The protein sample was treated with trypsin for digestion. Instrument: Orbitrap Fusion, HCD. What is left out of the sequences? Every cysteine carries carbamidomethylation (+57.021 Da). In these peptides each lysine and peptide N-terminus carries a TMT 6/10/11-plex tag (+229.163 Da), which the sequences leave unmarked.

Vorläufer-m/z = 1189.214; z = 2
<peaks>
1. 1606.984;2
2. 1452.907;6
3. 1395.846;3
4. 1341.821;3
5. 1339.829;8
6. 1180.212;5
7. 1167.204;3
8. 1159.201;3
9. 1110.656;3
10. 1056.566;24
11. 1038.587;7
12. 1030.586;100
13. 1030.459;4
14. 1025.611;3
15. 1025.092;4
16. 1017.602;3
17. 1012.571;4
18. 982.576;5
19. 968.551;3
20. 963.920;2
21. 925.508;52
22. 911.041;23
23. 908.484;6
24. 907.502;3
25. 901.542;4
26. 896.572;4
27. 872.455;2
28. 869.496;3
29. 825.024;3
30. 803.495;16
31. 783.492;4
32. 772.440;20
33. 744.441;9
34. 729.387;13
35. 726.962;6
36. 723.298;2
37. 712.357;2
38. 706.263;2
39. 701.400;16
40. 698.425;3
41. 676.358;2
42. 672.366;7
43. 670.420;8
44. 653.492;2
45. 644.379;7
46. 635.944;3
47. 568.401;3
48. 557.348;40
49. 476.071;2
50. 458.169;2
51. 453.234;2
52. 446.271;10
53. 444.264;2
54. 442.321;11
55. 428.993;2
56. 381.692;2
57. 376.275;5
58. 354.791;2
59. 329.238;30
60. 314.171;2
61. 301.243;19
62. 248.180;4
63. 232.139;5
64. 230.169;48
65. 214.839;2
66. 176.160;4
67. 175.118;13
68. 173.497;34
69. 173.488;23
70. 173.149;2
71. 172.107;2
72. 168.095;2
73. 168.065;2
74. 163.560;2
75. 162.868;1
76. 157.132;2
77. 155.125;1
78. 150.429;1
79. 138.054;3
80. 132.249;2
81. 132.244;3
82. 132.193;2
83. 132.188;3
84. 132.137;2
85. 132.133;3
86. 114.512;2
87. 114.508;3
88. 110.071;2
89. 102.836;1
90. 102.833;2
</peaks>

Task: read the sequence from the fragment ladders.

The precursor ion at m/z 1189.214 carries charge 2+, so its neutral mass is 2376.413 Da.

y ions in order from the C-terminus, measured from water plus a proton (19.018):
y1 175.118: +156.100 = R
y2 232.139: +57.021 = G
y4 446.271: +214.132 = possibly L/I + T (order not shown)
y6 672.366: +226.095 = possibly E + P (order not shown)
y7 729.387: +57.021 = G
y9 925.508: +196.121 = possibly P + V (order not shown)
y10 1038.587: +113.079 = L/I
y11 1395.846: +357.259 = K(+229.16)
From the end of the y ladder to the whole peptide (MH+): 981.57 = residues not identified by this step

Starting from a proton (1.007), the b series reads from the N-terminus:
b1 329.238: +328.231 = V with the terminal +229.16
b2 442.321: +113.083 = L/I
b3 557.348: +115.027 = D
b4 644.379: +87.031 = S
b5 701.400: +57.021 = G
b6 772.440: +71.040 = A
b7 869.496: +97.056 = P
b8 982.576: +113.080 = L/I
b9 1339.829: +357.253 = K(+229.16)
b10 1452.907: +113.078 = L/I

Sequence with mass gaps: VLDSGAPLKL[gap 196.121]G[gap 226.095][gap 214.132]GR. Mass does not tell L from I, so L stands for either.

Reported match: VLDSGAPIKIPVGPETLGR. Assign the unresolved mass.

PV accounts for the 196.121 gap (calc. 196.121).
PE accounts for the 226.095 gap (calc. 226.095).
TL accounts for the 214.132 gap (calc. 214.132).
The peptide's calculated mass is 2376.415 Da.

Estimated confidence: 99%
Marked peaks: 175.118 y1 | 232.139 y2 | 446.271 y4 | 672.366 y6 | 729.387 y7 | 925.508 y9 | 1038.587 y10 | 1395.846 y11 | 698.425 y11++ | 803.495 y13++ | 911.041 y16++ | 968.551 y17++ | 1025.092 y18++ | 329.238 b1 | 442.321 b2 | 557.348 b3 | 644.379 b4 | 701.400 b5 | 772.440 b6 | 869.496 b7 | 982.576 b8 | 1339.829 b9 | 670.420 b9++ | 1452.907 b10 | 726.962 b10++ | 825.024 b12++ | 712.357 y7-NH3 | 907.502 y9-H2O | 908.484 y9-NH3 | 301.243 a1 | 744.441 a6 | 1180.212 p-H2O++ | 568.401 int. PIK | 230.169 intact tag